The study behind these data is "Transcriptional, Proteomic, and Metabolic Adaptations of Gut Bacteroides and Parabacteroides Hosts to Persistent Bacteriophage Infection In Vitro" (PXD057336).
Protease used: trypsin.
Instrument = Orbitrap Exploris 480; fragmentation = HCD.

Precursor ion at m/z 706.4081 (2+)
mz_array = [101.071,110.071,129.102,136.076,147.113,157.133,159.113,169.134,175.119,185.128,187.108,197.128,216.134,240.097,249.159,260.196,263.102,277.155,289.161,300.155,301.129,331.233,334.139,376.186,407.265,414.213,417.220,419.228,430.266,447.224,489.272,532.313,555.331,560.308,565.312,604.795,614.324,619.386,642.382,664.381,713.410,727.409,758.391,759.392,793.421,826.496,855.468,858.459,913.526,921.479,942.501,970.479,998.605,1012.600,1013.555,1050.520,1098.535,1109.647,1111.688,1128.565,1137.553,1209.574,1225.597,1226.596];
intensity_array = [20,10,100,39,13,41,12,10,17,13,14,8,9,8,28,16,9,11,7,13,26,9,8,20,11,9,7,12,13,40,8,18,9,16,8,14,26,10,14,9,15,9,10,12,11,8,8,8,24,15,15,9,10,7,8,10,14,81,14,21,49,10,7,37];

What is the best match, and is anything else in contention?
* SSKPVSIAPALWR | confident, 99%

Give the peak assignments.
175.12  y1
642.38  y5
713.41  y6
826.50  y7
913.53  y8
1012.60  y9
1109.65  y10
555.33  y10^2
619.39  y11^2
Likely co-fragmented peptide: YLSEQEVNYLR/2 at m/z 707.35, with b2 277.16, y4 565.31, y5 664.38, y6 793.42, y7 921.48, y8 1050.52, y9 1137.55